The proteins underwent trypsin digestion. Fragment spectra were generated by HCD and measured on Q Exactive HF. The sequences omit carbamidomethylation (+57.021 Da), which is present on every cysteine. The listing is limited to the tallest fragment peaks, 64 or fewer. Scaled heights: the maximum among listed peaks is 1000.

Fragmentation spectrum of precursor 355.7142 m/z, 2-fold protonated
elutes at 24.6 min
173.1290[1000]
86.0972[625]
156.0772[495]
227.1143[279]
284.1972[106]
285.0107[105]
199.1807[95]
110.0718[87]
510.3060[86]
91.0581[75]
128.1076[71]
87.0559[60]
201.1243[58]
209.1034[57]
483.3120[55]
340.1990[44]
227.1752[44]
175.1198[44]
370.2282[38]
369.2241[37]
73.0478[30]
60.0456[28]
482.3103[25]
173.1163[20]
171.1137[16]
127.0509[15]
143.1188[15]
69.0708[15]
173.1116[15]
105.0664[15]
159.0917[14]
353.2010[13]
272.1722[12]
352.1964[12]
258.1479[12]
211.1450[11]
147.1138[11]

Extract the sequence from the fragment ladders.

The precursor, m/z 355.7142 with charge state 2+, has neutral mass 709.414 Da.

From a start of water plus a proton (19.018), the y ions read from the C-terminal end:
y1 156.0772: +137.0594 = H
y2 227.1143: +71.0371 = A
y3 340.1990: +113.0847 = L/I
y5 510.3060: +170.1070 = a gap that fits A + V, or G + L/I (order open)
Taking the last y ion from MH+ leaves 200.12 = a gap that fits L/I + S, or T + V (order open)

b ladder, starting at 1.007 for a proton, read from the N-terminus:
b2 201.1243: +200.1170 = a gap that fits L/I + S, or T + V (order open)
b3 258.1479: +57.0236 = G

Joining the ladders at b 258.1479 and y 340.1990: 113.08 = L/I

These steps get as far as [gap 200.1170]GLLAH, leaving the gaps open. Leu and Ile weigh the same, so both are written L.

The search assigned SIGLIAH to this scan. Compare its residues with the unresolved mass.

200.1170 Da is SI, whose residues add up to 200.116.
Total: 709.412 Da calculated, 709.414 Da from the precursor.

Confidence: fairly confident
Fragment assignments: 60.05: a1, 86.10: Imm-L/I, 110.07: Imm-H, 143.12: int(IG-CO), 156.08: y1, 171.11: int(IG), 173.13: a2, 199.18: int(LI-CO), 201.12: b2, 209.10: y2-H2O, 227.11: y2, 227.18: int(LI), 258.15: b3, 284.20: int(IGL), 340.20: y3, 510.31: y5